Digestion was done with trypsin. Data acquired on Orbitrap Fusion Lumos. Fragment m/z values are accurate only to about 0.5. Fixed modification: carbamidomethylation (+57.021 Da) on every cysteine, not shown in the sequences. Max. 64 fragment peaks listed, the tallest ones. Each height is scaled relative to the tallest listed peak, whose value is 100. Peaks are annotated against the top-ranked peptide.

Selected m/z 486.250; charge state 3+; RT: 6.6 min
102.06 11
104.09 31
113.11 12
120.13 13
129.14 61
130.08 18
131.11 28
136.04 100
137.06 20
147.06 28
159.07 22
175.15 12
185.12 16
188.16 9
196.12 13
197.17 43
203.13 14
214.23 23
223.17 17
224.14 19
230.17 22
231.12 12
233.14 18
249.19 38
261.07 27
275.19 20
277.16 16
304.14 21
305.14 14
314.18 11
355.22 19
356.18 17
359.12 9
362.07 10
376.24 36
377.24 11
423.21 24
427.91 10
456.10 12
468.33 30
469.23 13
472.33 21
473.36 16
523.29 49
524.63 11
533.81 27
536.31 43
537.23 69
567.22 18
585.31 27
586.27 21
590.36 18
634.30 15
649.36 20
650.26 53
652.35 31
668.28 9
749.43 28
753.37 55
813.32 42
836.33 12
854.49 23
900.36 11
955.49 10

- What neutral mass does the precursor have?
  The expression (m/z − 1.00728) × 3 evaluates to 1455.728 Da.

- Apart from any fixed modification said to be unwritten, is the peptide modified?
  No, none to report.

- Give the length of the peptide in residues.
  12 residues.

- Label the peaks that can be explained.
  immonium M = 104.09, immonium F = 120.13, y1-H2O = 129.14, y1 = 147.06, a2 = 214.23, b2-H2O = 224.14, y2 = 275.19, y3 = 376.24, y7++ = 427.91, y4 = 523.29, y5-H2O = 634.30, y5 = 652.35, y6 = 753.37, y7 = 854.49, y8 = 955.49

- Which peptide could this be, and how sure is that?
  QLMETTTEFTKK
Probability correct: 99%

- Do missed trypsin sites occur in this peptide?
  1 missed, following K11.

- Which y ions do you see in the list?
  y1, y2, y3, y4, y5, y6, y7 and y8.

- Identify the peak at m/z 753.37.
  The m/z 753.37 peak is y6, meaning the last 6 residues (TEFTKK), charge 1+.